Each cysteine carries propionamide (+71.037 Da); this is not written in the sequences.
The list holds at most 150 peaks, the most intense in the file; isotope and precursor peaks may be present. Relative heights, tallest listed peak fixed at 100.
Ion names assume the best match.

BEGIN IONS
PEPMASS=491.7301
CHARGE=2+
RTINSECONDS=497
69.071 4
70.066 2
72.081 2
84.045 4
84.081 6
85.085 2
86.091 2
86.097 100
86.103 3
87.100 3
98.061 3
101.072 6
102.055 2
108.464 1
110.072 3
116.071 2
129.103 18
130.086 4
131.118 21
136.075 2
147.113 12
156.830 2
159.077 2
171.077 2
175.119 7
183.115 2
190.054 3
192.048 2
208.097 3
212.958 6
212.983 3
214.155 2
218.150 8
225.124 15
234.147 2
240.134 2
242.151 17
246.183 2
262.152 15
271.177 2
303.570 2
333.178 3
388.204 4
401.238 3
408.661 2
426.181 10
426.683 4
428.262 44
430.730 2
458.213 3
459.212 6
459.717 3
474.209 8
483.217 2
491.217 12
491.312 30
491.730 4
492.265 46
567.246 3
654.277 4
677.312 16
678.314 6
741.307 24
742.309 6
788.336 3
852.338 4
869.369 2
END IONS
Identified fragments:
- y1, 147.113
- y2, 218.150
- y3, 333.178
- y5, 567.246
- y6, 654.277
- y7, 741.307
- y8, 869.369
- b2, 242.151
- y1-H2O, 129.103
- y1-NH3, 130.086
- y7-CH4SO, 677.312
- y8-NH3, 852.338
- y8-H2O++, 426.181
- b2-NH3, 225.124
- a2, 214.155
- precursor-NH3++, 483.217
- precursor++, 491.730
- immonium Q-NH3, 84.045
- immonium K-NH3, 84.081
- immonium L/I, 86.097
- immonium Q, 101.072
- immonium L/I 13C, 87.100
- y8-H2O++ 13C, 426.683
- y7-CH4SO 13C, 678.314
- y7 13C, 742.309
Ranked matches:
#1 IQSSSM[Oxidation]DAK - high
Formula: C38H67N11O17S
Monoisotopic mass: 981.4437 Da
Backbone bonds with an ion: 7 of 8
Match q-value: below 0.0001
Protein: Engulfment and cell motility 1 (ELMO1, A0ABI0P508)
Location: 92-100
Protein's organism: Bos taurus
Order not shown by the fragments: S5-M6

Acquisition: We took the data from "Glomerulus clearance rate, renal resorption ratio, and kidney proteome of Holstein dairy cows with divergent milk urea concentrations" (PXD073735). The sample material stems from Bos taurus. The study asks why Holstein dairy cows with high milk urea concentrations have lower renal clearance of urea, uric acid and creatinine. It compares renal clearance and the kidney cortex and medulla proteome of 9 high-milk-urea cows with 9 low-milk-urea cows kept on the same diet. Protein digestion was performed with trypsin. Which instrument? Q Exactive HF.